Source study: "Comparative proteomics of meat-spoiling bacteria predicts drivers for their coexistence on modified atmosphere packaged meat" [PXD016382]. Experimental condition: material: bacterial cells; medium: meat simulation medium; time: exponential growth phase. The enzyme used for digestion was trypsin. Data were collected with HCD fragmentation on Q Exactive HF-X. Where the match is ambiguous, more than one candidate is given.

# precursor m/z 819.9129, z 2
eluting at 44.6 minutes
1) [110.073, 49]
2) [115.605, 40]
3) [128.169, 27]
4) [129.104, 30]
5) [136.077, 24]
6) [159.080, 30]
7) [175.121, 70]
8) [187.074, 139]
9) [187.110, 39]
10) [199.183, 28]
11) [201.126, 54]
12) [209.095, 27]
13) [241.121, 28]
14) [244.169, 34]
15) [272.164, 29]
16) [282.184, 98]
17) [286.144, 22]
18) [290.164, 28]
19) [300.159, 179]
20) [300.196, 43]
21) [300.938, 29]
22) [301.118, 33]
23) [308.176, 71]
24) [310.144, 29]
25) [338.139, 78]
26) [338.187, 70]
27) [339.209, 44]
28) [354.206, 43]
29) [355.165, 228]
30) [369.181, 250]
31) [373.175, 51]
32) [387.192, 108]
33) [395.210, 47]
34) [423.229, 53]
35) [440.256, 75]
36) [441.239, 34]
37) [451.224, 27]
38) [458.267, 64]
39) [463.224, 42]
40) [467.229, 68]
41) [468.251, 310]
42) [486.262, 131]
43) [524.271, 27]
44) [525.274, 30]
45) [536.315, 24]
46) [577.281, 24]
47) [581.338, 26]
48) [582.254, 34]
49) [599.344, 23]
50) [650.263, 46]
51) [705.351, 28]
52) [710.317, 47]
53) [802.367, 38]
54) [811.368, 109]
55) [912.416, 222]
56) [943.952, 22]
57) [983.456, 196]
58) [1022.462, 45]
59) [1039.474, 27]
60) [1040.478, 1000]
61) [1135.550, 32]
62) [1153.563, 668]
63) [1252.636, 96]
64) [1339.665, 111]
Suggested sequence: GEISVIGATTQDEYR, 60%; or GELSVIGATTQDEYR, 35%
I/L variants: identical fragment masses.
Interpreted peaks (first sequence):
1040.478 → y9
1153.563 → y10
468.251 → b5-18
369.181 → b4-18
912.416 → y7
983.456 → y8
300.159 → b3
187.074 → b2
486.262 → b5
1339.665 → y12
811.368 → y6
387.192 → b4
282.184 → int ISV-18
1252.636 → y11
175.121 → y1
338.187 → y2
467.229 → y3
458.267 → a5
201.126 → int IS
710.317 → y5
1022.462 → y9-18
300.196 → int ISV
187.110 → int SV
582.254 → y4
1135.550 → y10-18
159.080 → a2
272.164 → a3
581.338 → b6-18
577.281 → y10^2+
136.077 → Y immonium
599.344 → b6